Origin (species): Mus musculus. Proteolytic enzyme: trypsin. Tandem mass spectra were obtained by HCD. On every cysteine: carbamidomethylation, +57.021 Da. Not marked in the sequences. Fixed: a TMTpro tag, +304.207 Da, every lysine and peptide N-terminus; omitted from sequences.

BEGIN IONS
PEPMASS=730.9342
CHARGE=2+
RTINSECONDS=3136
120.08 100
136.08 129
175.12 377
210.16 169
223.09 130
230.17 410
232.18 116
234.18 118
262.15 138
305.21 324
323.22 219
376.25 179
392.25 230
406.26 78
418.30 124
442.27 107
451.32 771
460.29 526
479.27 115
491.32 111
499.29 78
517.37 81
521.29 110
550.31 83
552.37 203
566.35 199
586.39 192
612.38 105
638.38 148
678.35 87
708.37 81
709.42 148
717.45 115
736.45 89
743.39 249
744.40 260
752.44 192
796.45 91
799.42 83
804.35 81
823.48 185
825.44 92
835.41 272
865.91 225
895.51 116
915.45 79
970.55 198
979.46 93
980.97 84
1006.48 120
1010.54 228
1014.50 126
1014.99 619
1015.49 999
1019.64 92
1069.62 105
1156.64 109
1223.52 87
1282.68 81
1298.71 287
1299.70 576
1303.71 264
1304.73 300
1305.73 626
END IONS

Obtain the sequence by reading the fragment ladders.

The precursor has m/z 730.9342 and charge 2+, which gives a neutral mass of 1459.854 Da.

The y-ion series, read from the C-terminus, with a start of 19.018 (water plus a proton):
y1 451.32: +432.30 = K(+304.21)
y2 566.35: +115.03 = D
y? 752.44: +186.09 = perhaps W, or S + V (order unknown)
y? 823.48: +71.04 = A
y? 970.55: +147.07 = F
y? 1069.62: +99.07 = V
Gap between the last y ion and the whole peptide (MH+): 391.24 = S with the terminal +304.21

Reading from the N-terminal end, the b series starts at a proton (1.007):
b1 392.25: +391.24 = S with the terminal +304.21
b2 491.32: +99.07 = V
b3 638.38: +147.06 = F
b4 709.42: +71.04 = A
b5 796.45: +87.03 = S
b6 895.51: +99.06 = V
b7 1010.54: +115.03 = D
Gap from the last b ion to MH+ - H2O: 432.31 = K(+304.21)

Record: peptide SVFASVDK, matched; mass 1459.853 Da, calculated.

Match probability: 0.99
Annotation:
451.32 → y1
305.21 → whole tag
392.25 → b1
1010.54 → b7
566.35 → y2
970.55 → y6
752.44 → y4
823.48 → y5
709.42 → b4
638.38 → b3
895.51 → b6
491.32 → b2
1069.62 → y7
120.08 → imm F
796.45 → b5